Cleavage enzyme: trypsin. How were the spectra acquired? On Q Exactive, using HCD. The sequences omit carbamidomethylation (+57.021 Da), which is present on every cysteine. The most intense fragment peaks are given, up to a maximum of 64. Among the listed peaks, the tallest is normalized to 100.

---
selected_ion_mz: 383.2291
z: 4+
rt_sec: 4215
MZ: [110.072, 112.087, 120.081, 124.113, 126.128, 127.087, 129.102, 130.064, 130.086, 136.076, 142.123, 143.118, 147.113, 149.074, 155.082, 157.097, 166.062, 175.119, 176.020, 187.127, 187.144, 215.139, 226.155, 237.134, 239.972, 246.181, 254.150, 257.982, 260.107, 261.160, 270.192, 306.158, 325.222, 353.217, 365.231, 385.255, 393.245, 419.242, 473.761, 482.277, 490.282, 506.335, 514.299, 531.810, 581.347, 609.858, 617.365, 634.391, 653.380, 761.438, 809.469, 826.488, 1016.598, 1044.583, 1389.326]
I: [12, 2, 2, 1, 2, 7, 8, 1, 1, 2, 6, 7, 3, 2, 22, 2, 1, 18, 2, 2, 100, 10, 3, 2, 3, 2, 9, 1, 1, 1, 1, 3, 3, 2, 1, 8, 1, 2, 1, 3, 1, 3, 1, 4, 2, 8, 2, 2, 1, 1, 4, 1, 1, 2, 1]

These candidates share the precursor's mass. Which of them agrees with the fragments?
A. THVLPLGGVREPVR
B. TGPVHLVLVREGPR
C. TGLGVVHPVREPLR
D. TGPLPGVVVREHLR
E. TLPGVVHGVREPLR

Choice E (TLPGVVHGVREPLR).

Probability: 99%
Assigned peaks: 175.119 (y1+) | 385.255 (y3+) | 514.299 (y4+) | 826.488 (y7+) | 482.277 (y8++) | 531.810 (y9++) | 581.347 (y10++) | 609.858 (y11++) | 215.139 (b2+) | 761.438 (b8+) | 1016.598 (b10+) | 270.192 (y2-H2O+) | 653.380 (y5-NH3+) | 809.469 (y7-NH3+) | 473.761 (y8-NH3++) | 187.144 (a2+) | 127.087 (PG-CO internal) | 129.102 (GV-CO internal) | 155.082 (PG internal) | 157.097 (GV internal) | 237.134 (VH internal) | 254.150 (PGV internal) | 353.217 (PGVV internal) | 110.072 (Imm-H) | 112.087 (Imm-R-NH3)